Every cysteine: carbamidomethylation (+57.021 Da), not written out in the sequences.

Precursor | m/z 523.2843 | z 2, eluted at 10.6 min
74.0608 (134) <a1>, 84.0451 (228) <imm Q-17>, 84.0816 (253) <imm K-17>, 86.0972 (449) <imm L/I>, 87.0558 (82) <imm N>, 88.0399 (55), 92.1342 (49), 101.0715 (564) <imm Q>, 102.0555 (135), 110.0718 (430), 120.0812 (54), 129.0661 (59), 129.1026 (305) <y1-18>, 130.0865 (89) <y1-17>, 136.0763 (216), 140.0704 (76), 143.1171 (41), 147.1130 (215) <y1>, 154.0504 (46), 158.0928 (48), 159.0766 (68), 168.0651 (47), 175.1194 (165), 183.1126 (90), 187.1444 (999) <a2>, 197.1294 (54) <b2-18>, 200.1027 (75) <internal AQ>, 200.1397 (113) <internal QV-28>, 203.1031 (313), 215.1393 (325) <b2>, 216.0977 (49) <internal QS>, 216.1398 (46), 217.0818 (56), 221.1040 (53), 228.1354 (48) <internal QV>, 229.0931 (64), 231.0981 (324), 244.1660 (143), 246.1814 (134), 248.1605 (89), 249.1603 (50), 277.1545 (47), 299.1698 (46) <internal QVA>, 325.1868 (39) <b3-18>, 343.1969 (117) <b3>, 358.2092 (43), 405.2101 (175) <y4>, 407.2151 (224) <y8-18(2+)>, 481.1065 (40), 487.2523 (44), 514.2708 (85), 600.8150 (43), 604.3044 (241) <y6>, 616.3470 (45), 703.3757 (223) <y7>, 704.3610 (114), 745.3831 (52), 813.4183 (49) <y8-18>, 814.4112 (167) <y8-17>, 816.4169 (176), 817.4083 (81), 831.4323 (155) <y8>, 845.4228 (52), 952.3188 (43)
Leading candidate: TLQVAQSNGK (very high)
Modifications: none | Elemental formula: C43H76N14O16 | Calculated mass: 1044.5564 Da | Precursor error: -2.2 ppm | Bonds covered: 5 of 9 | Measured neutral mass: 1044.554 Da | Order not shown by the fragments: T1-L2, A5-Q6, S7-G9

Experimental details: Enzyme used for proteolysis: trypsin. Fragmented by HCD.